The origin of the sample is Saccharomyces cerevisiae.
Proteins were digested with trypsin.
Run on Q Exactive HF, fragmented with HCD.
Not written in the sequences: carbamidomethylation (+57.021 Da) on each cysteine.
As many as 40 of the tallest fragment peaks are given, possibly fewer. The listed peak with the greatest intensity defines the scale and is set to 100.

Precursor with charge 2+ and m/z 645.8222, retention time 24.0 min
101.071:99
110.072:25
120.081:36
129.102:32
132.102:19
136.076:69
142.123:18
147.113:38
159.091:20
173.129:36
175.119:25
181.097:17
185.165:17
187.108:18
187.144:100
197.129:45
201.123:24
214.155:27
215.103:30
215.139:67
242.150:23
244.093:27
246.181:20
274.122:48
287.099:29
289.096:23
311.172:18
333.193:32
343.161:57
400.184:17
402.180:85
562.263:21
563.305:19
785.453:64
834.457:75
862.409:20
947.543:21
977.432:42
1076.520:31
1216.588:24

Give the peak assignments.
ion	m/z
y1 +K	147.113
y2 +W	333.193
y4 +ND	562.263
y7 +SNV	862.409
y8 +D	977.432
b2 +LT	215.139
y1-H2O	129.102
b2-H2O	197.129
a2	187.144
imm(W)	159.091

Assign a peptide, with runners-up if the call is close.
LTVDSNVNDWK
Posterior probability: 99%

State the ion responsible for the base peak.
Peak m/z 187.144 -> a2: the first 2 residues (LT), charge 1+, minus CO.

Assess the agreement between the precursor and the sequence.
The calculated m/z is 645.8199, so the error is +3.6 ppm.

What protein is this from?
[NU+] prion formation protein 1 (NEW1, Q08972), residues 515 to 525.